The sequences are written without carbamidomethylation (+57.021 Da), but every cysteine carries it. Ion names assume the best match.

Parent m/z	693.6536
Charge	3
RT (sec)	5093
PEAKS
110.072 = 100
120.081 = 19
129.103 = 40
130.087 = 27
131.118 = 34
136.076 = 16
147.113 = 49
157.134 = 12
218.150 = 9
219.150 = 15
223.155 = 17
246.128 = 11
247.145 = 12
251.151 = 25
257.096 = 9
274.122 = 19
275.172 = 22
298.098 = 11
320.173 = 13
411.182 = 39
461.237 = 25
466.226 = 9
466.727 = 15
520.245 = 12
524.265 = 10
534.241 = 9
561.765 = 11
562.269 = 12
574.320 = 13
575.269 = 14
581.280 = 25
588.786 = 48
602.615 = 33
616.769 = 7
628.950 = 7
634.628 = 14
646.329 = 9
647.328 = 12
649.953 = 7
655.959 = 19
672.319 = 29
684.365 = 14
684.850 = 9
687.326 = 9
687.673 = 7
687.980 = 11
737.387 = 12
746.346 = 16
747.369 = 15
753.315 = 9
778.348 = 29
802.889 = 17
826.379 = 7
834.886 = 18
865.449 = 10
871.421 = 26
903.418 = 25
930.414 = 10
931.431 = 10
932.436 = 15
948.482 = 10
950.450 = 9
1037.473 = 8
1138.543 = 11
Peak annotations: y1 +K = 147.11; y2 +A = 218.15; y3 +G = 275.17; y5 +GE = 461.24; y6 +I = 574.32; y7 +Y = 737.39; y8 +Q = 865.45; y10 2+ +HM(ox) = 575.27; y13 2+ +YQD = 778.35; y14 2+ +L = 834.89; y15 2+ +H = 903.42; y15 3+ = 602.62; y16 3+ +C = 655.96; b2 +LC = 274.12; b3 +H = 411.18; b4 +L = 524.27; b5 +Y = 687.33; b7 +QD = 930.41; b8 2+ +H = 534.24; b11 2+ +M(ox)QY = 753.32; y1-H2O = 129.10; y1-NH3 = 130.09; y9-CH4SO = 948.48; y13-CH4SO 2+ = 746.35; y14-CH4SO 2+ = 802.89; y14-NH3 2+ = 826.38; y15-CH4SO 2+ = 871.42; a2 = 246.13; precursor-CH4SO 3+ = 672.32; precursor-NH3 3+ = 687.98; internal-HL-CO = 223.16; internal-HL = 251.15; internal-CH = 298.10; internal-LYQD = 520.25; immonium H = 110.07; immonium Y = 136.08
Candidate: LCHLYQDHM(ox)QYIGEGAK
Probability: 0.99
Competing matches: none found
Elemental formula: C90H135N25O28S2 | Precursor error: +1.9 ppm | Species: Homo sapiens | Measured neutral mass: 2077.939 Da | Stretches of unproven order: Q6-D7, G13-E14

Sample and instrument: The sample was obtained from Homo sapiens. Sample details: material: cells; extract: HLA class I bound peptides (immunoprecipitation); fraction: SCX fraction 3. The technique used to fragment the peptides was HCD.